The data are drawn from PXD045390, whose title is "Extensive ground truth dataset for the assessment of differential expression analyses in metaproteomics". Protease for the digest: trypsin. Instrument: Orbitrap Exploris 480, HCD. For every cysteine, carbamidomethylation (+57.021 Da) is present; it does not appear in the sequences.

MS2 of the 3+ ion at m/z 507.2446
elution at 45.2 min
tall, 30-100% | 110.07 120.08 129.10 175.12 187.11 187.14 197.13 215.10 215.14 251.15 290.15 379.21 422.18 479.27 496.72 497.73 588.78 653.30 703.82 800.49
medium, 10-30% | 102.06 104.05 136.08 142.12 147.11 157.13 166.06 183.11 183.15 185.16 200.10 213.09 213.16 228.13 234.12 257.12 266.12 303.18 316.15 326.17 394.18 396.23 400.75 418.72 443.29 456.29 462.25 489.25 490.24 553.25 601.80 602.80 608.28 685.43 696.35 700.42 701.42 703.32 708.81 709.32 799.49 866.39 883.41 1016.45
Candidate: LTEAIAAECRDDR (tentative) or LTEALAAECRDDR (tentative)
Mass alone cannot separate the I and L versions.
Assignments, assuming the first:
653.30 → y11++
703.82 → y12++
496.72 → y8++
290.15 → y2+
588.78 → y10++
187.14 → a2+
175.12 → y1+
215.14 → b2+
197.13 → b2-H2O+
553.25 → y9++
102.06 → E immonium
326.17 → b3-H2O+